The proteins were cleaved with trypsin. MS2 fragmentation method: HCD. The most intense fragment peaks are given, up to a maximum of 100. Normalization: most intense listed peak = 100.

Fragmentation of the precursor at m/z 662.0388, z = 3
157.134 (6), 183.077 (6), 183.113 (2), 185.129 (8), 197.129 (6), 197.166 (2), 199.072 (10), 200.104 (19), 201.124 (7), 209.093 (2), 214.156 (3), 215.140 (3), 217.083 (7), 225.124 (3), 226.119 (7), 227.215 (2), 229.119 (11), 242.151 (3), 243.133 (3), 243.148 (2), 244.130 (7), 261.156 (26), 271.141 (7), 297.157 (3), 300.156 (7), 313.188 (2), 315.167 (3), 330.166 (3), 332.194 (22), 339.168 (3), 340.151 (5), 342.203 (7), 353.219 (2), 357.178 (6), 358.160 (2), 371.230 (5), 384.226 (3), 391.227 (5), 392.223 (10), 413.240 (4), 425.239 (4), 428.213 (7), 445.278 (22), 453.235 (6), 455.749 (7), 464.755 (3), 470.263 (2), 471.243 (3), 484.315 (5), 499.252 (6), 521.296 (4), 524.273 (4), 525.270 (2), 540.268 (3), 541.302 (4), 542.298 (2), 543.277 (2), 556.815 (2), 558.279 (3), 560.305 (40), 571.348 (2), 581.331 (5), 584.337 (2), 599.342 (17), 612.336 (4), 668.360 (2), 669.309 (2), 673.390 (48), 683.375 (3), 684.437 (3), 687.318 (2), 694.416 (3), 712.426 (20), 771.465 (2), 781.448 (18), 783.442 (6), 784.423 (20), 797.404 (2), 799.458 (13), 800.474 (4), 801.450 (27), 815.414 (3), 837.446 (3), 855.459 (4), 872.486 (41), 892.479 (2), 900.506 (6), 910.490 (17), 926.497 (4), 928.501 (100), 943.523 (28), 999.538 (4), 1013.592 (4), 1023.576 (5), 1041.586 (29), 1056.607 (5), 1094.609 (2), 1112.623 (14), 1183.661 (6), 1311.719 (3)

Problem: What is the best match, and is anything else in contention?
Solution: KLELDLSELAAQIDLANK (secure, 99%)

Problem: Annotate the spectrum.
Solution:
* 261.16 = y2 +NK
* 332.19 = y3 +A
* 445.28 = y4 +L
* 560.31 = y5 +D
* 673.39 = y6 +I
* 801.45 = y7 +Q
* 872.49 = y8 +A
* 943.52 = y9 +A
* 1056.61 = y10 +L
* 371.23 = b3 +KLE
* 484.32 = b4 +L
* 599.34 = b5 +D
* 712.43 = b6 +L
* 799.46 = b7 +S
* 928.50 = b8 +E
* 464.76 = b8++
* 1041.59 = b9 +L
* 521.30 = b9++
* 1112.62 = b10 +A
* 556.82 = b10++
* 1183.66 = b11 +A
* 1311.72 = b12 +Q
* 243.15 = y2-H2O
* 244.13 = y2-NH3
* 315.17 = y3-NH3
* 542.30 = y5-H2O
* 543.28 = y5-NH3
* 783.44 = y7-H2O
* 784.42 = y7-NH3
* 392.22 = y7-H2O++
* 855.46 = y8-NH3
* 926.50 = y9-NH3
* 353.22 = b3-H2O
* 581.33 = b5-H2O
* 694.42 = b6-H2O
* 781.45 = b7-H2O
* 391.23 = b7-H2O++
* 910.49 = b8-H2O
* 455.75 = b8-H2O++
* 1023.58 = b9-H2O
* 1094.61 = b10-H2O
* 571.35 = a5
* 771.47 = a7
* 900.51 = a8
* 1013.59 = a9
* 157.13 = int. LA-CO
* 183.11 = int. LS-H2O
* 185.13 = int. LA
* 199.07 = int. SE-H2O
* 200.10 = int. AQ
* 201.12 = int. LS
* 214.16 = int. QI-CO
* 215.14 = int. LE-CO
* 217.08 = int. SE
* 225.12 = int. LE-H2O
* 229.12 = int. LD
* 242.15 = int. QI
* 243.13 = int. LE
* 271.14 = int. AAQ
* 300.16 = int. DLA
* 313.19 = int. AQI
* 330.17 = int. LSE
* 340.15 = int. ELD-H2O
* 342.20 = int. LDL
* 357.18 = int. QID
* 358.16 = int. ELD
* 384.23 = int. LAAQ
* 413.24 = int. IDLA
* 428.21 = int. AQID
* 470.26 = int. QIDL
* 471.24 = int. LELD